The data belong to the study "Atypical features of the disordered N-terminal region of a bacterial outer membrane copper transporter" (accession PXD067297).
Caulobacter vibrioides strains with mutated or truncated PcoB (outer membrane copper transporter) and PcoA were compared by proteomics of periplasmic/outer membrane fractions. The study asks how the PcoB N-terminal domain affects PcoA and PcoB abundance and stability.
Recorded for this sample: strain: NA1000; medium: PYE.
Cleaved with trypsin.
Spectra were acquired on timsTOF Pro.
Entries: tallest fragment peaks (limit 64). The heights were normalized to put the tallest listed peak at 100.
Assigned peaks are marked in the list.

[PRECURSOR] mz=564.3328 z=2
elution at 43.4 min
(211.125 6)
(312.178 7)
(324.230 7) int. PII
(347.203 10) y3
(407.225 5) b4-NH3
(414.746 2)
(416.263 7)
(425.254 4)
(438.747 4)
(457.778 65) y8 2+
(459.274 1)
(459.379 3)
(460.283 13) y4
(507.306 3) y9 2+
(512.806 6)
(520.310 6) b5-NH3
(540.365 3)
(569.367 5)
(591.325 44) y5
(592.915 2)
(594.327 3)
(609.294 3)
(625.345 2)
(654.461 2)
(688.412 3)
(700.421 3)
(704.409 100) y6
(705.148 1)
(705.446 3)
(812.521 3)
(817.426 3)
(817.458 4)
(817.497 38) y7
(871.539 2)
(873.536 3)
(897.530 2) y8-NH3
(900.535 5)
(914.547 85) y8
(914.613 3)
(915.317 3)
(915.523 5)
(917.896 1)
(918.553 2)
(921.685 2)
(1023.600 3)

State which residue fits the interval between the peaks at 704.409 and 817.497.
Peak-to-peak difference 113.088; matches leucine or isoleucine (L/I), residue mass 113.084.

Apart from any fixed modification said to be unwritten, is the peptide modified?
No modifications to list.

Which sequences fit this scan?
NVPIIMLTAR (0.99)

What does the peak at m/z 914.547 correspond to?
m/z 914.547, ion y8, the last 8 residues (PIIMLTAR), charge 1+.

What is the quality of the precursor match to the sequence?
Taking 564.3339 as the calculated m/z, the error equals -2.0 ppm.

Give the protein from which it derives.
Phosphate regulon transcriptional regulatory protein PhoB (phoB, A0A0H3C4Z4), residues 76 to 85.